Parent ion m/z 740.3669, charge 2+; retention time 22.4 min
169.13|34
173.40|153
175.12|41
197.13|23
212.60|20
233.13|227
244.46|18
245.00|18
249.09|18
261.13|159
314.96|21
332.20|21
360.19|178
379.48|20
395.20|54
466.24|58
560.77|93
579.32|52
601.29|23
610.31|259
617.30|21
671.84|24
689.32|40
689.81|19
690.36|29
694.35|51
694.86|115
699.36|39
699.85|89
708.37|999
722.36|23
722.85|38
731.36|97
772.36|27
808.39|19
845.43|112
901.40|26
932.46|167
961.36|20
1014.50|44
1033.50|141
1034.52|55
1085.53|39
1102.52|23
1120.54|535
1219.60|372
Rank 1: M[+15.9949]IVSTSHELAGYR (prob. 99%)
Modified residues: oxidation on M1; Elemental formula: C63H102N18O21S; Monoisotopic mass: 1478.7188 Da; Mass error: +0.3 ppm; Protein: UPF0145 protein FEAC_18460 (FEAC_18460, A0A0D8FVT5); Location: 1-13; Measured neutral mass: 1478.719 Da; Order not shown by the fragments: M1-I2, G11-Y12
Annotation:
- y1, 175.12
- b2-CH4SO, 197.13
- a2, 233.13
- b2, 261.13
- a3, 332.20
- b3, 360.19
- y3, 395.20
- y4, 466.24
- y10^2+, 560.77
- y5, 579.32
- y11-H2O^2+, 601.29
- y11^2+, 610.31
- b6-H2O, 617.30
- y6-H2O, 690.36
- y6, 708.37
- p-H2O^2+, 731.36
- b7, 772.36
- y7, 845.43
- b8, 901.40
- y8, 932.46
- b9, 1014.50
- y9, 1033.50
- b10, 1085.53
- y10-H2O, 1102.52
- y10, 1120.54
- y11, 1219.60

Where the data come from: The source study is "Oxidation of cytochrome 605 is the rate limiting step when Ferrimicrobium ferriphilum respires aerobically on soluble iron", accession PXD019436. The material is from Ferrimicrobium acidiphilum DSM 19497. Proteins were cut into peptides with trypsin. The mass spectrometer used was Orbitrap Fusion, with HCD as the fragmentation method.